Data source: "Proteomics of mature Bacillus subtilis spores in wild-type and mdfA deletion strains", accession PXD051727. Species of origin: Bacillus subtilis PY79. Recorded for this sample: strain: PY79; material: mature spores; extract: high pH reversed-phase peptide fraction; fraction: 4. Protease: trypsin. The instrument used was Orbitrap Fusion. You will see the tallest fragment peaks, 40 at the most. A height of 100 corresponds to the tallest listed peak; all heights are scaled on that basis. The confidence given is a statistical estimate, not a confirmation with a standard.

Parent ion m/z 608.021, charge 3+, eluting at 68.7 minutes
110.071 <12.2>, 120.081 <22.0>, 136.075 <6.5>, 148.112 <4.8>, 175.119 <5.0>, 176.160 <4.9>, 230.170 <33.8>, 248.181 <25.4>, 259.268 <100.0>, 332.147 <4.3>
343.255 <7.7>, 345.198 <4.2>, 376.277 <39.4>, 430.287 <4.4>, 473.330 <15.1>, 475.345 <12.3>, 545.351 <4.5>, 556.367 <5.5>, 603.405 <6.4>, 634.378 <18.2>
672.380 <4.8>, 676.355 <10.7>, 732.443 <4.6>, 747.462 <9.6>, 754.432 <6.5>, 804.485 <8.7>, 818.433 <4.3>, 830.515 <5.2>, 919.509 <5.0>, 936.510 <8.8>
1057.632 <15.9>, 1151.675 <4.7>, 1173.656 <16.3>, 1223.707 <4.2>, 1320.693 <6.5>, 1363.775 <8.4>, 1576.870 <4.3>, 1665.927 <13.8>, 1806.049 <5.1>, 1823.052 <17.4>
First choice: [+229.1629]-ISFGLGNTAEQVK[+229.1629], 0.99
Modifications: a TMT 6/10/11-plex tag on the N-terminus and a TMT 6/10/11-plex tag on K13; Formula: C76[13C]8H138N18[15N]2O24; Matched intensity: 33%; Bonds covered: 9 of 12; Protein match: Putative cysteine desulfurase IscS 1 (iscS1, O34599); Species: Bacillus subtilis; Order taken from the database: F3-G4, N7-A9
Peak assignments: 120.08 immonium F, 230.17 tag ion, 343.26 b1, 376.28 y1, 430.29 b2, 475.35 y2, 603.41 y3, 634.38 b4, 732.44 y4, 747.46 b5, 804.49 b6